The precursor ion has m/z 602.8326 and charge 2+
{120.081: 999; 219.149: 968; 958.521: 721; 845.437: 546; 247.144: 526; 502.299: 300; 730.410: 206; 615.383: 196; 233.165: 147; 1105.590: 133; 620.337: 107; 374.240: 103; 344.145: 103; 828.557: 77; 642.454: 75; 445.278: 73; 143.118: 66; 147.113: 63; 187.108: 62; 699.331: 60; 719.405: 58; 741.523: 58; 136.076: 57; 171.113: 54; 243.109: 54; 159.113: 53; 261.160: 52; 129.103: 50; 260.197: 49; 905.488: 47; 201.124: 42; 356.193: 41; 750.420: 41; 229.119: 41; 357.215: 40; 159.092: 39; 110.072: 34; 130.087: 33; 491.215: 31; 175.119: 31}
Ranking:
- VFLDDIGANLK - confident, 99%
Chemical formula: C55H89N13O17
Monoisotopic mass: 1203.6499 Da
Explained intensity: 88%
Bond coverage: 10 of 10
Protein match: Bifunctional epoxide hydrolase 2 (EPHX2, P34913)
Organism: Homo sapiens
Neutral mass: 1203.651 Da
Residues whose order the peaks leave open: none
Peak identities: immonium F (120.081); y1-H2O (129.103); y1-NH3 (130.087); internal IG-CO (143.118); y1 (147.113); internal IG (171.113); internal LD-CO (201.124); a2 (219.149); internal LD (229.119); internal FL-CO (233.165); internal GAN (243.109); b2 (247.144); y2 (260.197); internal FL (261.160); internal LDD (344.145); internal IGAN (356.193); y3-NH3 (357.215); y3 (374.240); y4 (445.278); internal FLDD (491.215); y5 (502.299); y6 (615.383); y7 (730.410); y8 (845.437); y9 (958.521); y10 (1105.590)

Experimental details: Sample from Homo sapiens. Sample conditions: material: saliva; clinical group: healthy; fraction: 3. Fragmented by HCD.